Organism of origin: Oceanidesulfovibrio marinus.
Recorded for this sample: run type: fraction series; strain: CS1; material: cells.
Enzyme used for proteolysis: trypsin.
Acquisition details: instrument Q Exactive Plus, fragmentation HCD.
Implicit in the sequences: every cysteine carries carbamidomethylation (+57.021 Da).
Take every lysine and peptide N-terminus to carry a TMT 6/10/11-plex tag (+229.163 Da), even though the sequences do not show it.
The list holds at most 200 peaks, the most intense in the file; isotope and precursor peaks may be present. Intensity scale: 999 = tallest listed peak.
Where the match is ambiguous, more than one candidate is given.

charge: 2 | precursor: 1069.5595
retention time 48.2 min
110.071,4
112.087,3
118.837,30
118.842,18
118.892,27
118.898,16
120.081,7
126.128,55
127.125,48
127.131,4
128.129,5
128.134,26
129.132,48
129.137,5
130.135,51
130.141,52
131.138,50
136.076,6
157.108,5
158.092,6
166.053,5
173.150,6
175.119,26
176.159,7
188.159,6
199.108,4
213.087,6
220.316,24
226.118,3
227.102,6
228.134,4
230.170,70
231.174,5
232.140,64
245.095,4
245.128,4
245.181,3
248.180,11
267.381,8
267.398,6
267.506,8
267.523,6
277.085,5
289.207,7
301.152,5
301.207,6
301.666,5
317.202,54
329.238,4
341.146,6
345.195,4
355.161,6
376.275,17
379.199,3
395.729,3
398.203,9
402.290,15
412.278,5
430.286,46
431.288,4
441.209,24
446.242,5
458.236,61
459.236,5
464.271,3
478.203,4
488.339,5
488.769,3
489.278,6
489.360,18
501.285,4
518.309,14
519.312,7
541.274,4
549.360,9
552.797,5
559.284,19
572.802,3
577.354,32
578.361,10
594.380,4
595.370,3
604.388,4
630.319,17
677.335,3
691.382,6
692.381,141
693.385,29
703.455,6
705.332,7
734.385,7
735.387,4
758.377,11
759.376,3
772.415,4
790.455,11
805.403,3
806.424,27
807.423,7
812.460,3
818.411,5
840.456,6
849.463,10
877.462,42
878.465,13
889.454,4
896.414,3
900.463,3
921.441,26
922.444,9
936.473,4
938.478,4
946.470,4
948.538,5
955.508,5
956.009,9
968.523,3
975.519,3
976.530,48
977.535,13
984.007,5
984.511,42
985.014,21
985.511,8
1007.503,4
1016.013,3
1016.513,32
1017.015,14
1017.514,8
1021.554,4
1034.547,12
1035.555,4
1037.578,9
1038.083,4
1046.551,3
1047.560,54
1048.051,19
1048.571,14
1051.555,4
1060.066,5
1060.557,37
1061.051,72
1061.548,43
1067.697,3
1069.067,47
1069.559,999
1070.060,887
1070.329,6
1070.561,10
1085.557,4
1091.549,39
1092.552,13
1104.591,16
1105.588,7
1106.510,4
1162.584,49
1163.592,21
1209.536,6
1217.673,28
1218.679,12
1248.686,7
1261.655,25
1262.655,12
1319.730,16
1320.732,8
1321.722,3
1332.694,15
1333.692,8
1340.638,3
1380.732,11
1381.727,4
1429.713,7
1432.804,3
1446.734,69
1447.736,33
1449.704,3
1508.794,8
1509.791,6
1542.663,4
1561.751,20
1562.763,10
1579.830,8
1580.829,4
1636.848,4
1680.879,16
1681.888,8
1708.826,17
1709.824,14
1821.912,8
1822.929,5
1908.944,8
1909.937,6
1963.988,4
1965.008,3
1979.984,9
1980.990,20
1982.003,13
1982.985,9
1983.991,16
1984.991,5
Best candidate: SLFDNAVAGIYQATPEGR - 99%
PTMs: only the fixed ones | Error: +1.8 ppm | Intensity explained: 82% | Bonds covered: 16 of 17 | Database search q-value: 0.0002 | Order not fixed by the main ion series: P15-E16
Ions assigned: imm. R-NH3 = 112.087; imm. F = 120.081; reporter = 126.128; reporter = 127.125; reporter = 127.131; reporter = 128.129; reporter = 128.134; reporter = 129.132; reporter = 129.137; reporter = 130.135; reporter = 130.141; reporter = 131.138; imm. Y = 136.076; y1-H2O = 157.108; y1-NH3 = 158.092; y1 = 175.119; int TP = 199.108; int PE = 227.102; int VAG = 228.134; cleaved tag = 230.170; cleaved tag isotope = 231.174; y2 = 232.140; a1 = 289.207; int QAT = 301.152; b1 = 317.202; int QATP = 398.203; a2 = 402.290; b2-H2O = 412.278; b2 = 430.286; b2 isotope = 431.288; y4-NH3 = 441.209; y4 = 458.236; y4 isotope = 459.236; y5-H2O = 541.274; a3 = 549.360; y5 = 559.284; b3 = 577.354; b3 isotope = 578.361; y6 = 630.319; b4 = 692.381; b4 isotope = 693.385; y7 = 758.377; y7 isotope = 759.376; b5 = 806.424; b5 isotope = 807.423; a6 = 849.463; b6 = 877.462; b6 isotope = 878.465; y8 = 921.441; y8 isotope = 922.444; a7 = 948.538; b7 = 976.530; b7 isotope = 977.535; y9-H2O = 1016.513; y9-H2O isotope = 1017.514; b8 = 1047.560; b8 isotope = 1048.571; prec-H2O++ = 1060.557; prec-NH3++ = 1061.051; prec-NH3++ isotope = 1061.548; prec++ = 1069.559; prec++ isotope = 1070.060; prec++ 2nd isotope = 1070.561; y10 = 1091.549; y10 isotope = 1092.552; b9 = 1104.591; b9 isotope = 1105.588; y11 = 1162.584; y11 isotope = 1163.592; b10 = 1217.673; b10 isotope = 1218.679; y12 = 1261.655; y12 isotope = 1262.655; y13 = 1332.694; y13 isotope = 1333.692; b11 = 1380.732; b11 isotope = 1381.727; y14-NH3 = 1429.713; y14 = 1446.734; y14 isotope = 1447.736; b12 = 1508.794; b12 isotope = 1509.791; y15 = 1561.751; y15 isotope = 1562.763; b13 = 1579.830; b13 isotope = 1580.829; b14 = 1680.879; b14 isotope = 1681.888; y16 = 1708.826; y16 isotope = 1709.824; y17 = 1821.912; y17 isotope = 1822.929; b17 = 1963.988; b17 isotope = 1965.008